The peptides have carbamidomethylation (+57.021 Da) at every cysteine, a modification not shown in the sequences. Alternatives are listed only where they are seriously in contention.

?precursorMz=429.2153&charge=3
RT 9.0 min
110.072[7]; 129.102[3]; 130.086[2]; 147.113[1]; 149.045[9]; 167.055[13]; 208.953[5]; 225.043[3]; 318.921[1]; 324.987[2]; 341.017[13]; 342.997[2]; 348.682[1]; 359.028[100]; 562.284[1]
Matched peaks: [(110.07, "Imm-H"), (129.10, "y1-H2O"), (130.09, "y1-NH3"), (562.28, "y5"), (147.11, "y1")]
Rank 1: HKGTYHTNEAK, 0.60
Observed mass: 1284.624 Da

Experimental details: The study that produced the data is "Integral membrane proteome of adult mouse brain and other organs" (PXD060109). The origin of the sample is Mus musculus. Sample details: genotype: wild type; material: spleen; extract: integral membrane fraction (carbonate-extracted); time: adult. Proteolysis was carried out with trypsin.